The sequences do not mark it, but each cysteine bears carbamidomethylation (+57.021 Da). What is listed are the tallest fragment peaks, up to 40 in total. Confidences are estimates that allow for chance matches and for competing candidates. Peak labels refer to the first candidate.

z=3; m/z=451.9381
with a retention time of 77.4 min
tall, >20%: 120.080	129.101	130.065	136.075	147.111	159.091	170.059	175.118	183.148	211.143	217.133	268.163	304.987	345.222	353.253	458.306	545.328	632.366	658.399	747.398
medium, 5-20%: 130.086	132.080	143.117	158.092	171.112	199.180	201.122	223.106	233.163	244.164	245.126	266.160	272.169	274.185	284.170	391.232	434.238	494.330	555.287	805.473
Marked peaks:
175.118: y1 +R
274.185: y2 +V
345.222: y3 +A
458.306: y4 +L
545.328: y5 +S
632.366: y6 +S
747.398: y7 +D
171.112: b2 +LG
268.163: b3 +P
494.330: b5 +LL
158.092: y1-NH3
143.117: a2
Sequence: LGPLLLDSSLAVR
Estimated probability: 99%
Modifications: none
Monoisotopic mass: 1352.8028 Da
Error: -7.6 ppm
Share of listed intensity explained: 33%
From protein: HEAT repeat-containing protein 3 (Heatr3, Q8BQM4)
Residues: 84-96

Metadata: Organism: Mus musculus. Conditions of this sample: material: male germ cells; fraction: fraction 5. Digested with trypsin. How were the spectra acquired? On Q Exactive HF, using HCD.